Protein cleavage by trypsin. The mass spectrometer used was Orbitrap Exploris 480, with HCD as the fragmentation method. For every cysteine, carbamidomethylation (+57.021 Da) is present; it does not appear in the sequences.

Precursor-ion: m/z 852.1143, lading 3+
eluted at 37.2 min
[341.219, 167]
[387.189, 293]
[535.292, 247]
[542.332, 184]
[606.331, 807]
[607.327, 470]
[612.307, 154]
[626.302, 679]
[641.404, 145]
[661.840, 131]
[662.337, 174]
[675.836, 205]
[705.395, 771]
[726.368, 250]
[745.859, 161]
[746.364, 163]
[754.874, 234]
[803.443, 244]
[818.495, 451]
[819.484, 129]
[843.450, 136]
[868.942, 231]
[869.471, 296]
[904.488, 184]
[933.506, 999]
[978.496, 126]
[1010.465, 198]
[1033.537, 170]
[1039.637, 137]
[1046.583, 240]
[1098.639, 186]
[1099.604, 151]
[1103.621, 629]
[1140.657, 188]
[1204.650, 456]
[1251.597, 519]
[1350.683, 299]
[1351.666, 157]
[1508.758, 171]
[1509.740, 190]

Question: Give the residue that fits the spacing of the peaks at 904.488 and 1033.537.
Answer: The difference is 129.049, which corresponds to glutamate (E), residue mass 129.043.

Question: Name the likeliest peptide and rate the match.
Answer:
- LQVEHPVTEW[Dioxidation]VTGLDLVAM[Oxidation]QIK - very likely, 90%

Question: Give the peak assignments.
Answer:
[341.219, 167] b(3)
[387.189, 293] int TGLD
[535.292, 247] y(4)
[542.332, 184] y(5)-CH4SO
[606.331, 807] y(5)
[607.327, 470] b(5)
[612.307, 154] ?
[626.302, 679] b(10)(2+)
[641.404, 145] y(6)-CH4SO
[661.840, 131] ?
[662.337, 174] ?
[675.836, 205] b(11)(2+)
[705.395, 771] y(6)
[726.368, 250] b(12)(2+)
[745.859, 161] b(13)-H2O(2+)
[746.364, 163] b(13)-NH3(2+)
[754.874, 234] b(13)(2+)
[803.443, 244] b(7)
[818.495, 451] y(7)
[819.484, 129] ?
[843.450, 136] ?
[868.942, 231] b(15)(2+)
[869.471, 296] ?
[904.488, 184] b(8)
[933.506, 999] y(8)
[978.496, 126] ?
[1010.465, 198] ?
[1033.537, 170] b(9)
[1039.637, 137] ?
[1046.583, 240] y(9)
[1098.639, 186] ?
[1099.604, 151] ?
[1103.621, 629] y(10)
[1140.657, 188] y(11)-CH4SO
[1204.650, 456] y(11)
[1251.597, 519] b(10)
[1350.683, 299] b(11)
[1351.666, 157] ?
[1508.758, 171] b(13)
[1509.740, 190] ?